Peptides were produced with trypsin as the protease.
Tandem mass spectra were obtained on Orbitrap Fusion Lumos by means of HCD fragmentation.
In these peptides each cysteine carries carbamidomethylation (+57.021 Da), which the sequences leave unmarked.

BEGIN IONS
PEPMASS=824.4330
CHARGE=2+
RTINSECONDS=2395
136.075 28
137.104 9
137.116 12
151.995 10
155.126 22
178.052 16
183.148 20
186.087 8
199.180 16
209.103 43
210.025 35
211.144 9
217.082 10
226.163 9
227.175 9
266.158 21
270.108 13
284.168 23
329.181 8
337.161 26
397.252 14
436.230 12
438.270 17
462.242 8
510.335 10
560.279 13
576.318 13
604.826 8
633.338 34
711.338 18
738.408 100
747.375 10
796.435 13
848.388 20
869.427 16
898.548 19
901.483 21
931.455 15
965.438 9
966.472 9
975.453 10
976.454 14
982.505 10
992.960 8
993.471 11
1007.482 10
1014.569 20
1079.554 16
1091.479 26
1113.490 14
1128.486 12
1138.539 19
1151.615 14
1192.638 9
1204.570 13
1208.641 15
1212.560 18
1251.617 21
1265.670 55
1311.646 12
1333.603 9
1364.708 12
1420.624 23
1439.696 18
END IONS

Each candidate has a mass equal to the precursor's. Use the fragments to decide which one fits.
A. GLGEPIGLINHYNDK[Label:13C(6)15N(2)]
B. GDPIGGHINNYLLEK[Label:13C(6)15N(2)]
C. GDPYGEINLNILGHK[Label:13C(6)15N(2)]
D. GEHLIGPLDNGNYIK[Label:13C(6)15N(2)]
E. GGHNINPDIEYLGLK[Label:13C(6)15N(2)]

Answer: B

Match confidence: 99%
Marked peaks:
- 136.075: Y immonium
- 137.116: y1-H2O
- 155.126: y1
- 183.148: int(PI-CO)
- 199.180: int(LL-CO)
- 211.144: int(PI)
- 227.175: int(LL)
- 266.158: y2-H2O
- 270.108: b3
- 284.168: y2
- 397.252: y3
- 462.242: int(PIGGH)
- 510.335: y4
- 576.318: y9 2+
- 604.826: y10 2+
- 633.338: y11 2+
- 738.408: y13 2+
- 747.375: b8
- 901.483: y7
- 975.453: b10
- 1014.569: y8
- 1138.539: b11
- 1151.615: y9
- 1208.641: y10
- 1251.617: b12
- 1265.670: y11
- 1364.708: b13